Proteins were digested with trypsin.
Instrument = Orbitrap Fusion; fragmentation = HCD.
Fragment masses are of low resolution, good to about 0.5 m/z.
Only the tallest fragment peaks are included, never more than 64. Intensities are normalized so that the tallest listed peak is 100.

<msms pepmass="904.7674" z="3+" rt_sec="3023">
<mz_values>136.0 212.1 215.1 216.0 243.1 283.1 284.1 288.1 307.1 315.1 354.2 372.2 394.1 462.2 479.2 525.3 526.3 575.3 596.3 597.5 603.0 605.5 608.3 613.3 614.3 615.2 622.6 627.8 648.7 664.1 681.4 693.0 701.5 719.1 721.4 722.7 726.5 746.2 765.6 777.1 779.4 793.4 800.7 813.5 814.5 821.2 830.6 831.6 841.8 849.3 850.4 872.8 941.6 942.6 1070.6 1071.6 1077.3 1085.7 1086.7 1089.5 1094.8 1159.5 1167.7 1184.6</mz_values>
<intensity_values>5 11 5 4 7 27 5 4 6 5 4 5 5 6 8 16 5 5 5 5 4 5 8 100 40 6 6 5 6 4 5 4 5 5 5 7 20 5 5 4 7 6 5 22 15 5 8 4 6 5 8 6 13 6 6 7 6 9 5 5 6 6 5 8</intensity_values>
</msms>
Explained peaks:
ion	m/z
y2	288.1
y5	613.3
y6	726.5
y7	813.5
y8	941.6
y9	1070.6
y10	1184.6
b5	525.3
b8	850.4
y5-NH3	596.3
y19-H2O^2	1085.7
b2-NH3	283.1
Imm-Y	136.0
b5 13C	526.3
y5 13C	614.3
y7 13C	814.5
y8 13C	942.6
Call: [+57.0215]-IEPGAPVEGNSYEQNEQSLPNNLR
Est. probability: 25%
Next best: IE[+57.0215]PGAPVEGNSYEQNEQSLPNNLR (5%); anything else (70%)